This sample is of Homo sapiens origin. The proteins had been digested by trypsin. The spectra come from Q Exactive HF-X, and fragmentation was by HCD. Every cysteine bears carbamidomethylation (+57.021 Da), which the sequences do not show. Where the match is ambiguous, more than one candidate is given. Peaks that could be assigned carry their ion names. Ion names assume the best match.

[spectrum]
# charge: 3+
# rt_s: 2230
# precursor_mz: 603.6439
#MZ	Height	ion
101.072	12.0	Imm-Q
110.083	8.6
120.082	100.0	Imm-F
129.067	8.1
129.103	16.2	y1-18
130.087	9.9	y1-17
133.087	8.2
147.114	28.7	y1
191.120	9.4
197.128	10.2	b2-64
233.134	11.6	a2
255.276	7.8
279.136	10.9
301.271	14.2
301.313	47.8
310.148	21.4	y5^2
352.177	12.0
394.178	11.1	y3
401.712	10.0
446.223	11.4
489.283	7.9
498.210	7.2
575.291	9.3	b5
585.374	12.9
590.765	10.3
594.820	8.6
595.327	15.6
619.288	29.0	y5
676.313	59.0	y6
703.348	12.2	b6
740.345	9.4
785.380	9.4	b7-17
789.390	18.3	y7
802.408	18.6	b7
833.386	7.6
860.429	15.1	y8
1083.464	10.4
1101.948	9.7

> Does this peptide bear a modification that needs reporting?
Yes. To be listed: oxidation on M1.

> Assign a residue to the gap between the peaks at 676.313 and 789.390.
The interval measures 113.077 and matches leucine or isoleucine (L/I), residue mass 113.084.

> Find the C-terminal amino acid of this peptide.
Lysine (K).

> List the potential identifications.
#1 M[+15.9949]ISNLQVFAIGPQCSK - 99%

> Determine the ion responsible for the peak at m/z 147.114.
Peak at m/z 147.114, assigned y1: the last residue (K), charge 1+.

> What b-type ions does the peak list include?
b5, b6 and b7.